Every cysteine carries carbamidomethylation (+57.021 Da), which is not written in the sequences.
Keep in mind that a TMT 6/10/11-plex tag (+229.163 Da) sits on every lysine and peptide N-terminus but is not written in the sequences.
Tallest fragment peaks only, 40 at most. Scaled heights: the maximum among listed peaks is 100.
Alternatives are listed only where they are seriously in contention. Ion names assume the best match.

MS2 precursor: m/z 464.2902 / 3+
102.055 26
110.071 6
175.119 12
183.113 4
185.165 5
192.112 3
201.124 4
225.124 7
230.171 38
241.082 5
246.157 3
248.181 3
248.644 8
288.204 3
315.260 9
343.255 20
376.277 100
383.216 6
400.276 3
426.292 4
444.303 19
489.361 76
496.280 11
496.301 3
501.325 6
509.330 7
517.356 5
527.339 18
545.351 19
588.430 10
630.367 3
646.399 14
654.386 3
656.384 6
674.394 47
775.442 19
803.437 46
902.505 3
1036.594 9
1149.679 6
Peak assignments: 376.277: y1 | 489.361: y2 | 674.394: b4 | 803.437: b5 | 230.171: cleaved tag | 102.055: imm E | 343.255: b1 | 545.351: b3 | 444.303: b2 | 775.442: a5 | 527.339: b3-18 | 646.399: a4 | 588.430: y3 | 315.260: a1 | 656.384: b4-18 | 517.356: a3 | 426.292: b2-18 | 902.505: b6
Potential peptides: {"LTTEEVIK": 0.99}
Calculated mass: 1389.8485 Da
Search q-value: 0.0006
Source protein: Protein phosphatase 1G (PPM1G, O15355)
Position in protein: 105-112
Stretches of unproven order: none

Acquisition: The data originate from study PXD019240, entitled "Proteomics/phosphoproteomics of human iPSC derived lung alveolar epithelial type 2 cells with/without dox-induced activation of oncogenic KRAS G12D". Sampled organism(s): Homo sapiens. Recorded for this sample: strain: iPSC line with NKX2-1 GFP and SFTPC tdTomato reporters; material: iPSC-derived alveolar epithelial type 2 cells; genotype: doxycycline-inducible KRAS G12D in AAVS1; extract: whole proteome; tmt mix: doxycycline vs vehicle. Cleavage enzyme: trypsin. For these measurements the instrument was Q Exactive HF-X. The software merged each recognised isotope cluster into one peak at charge 1.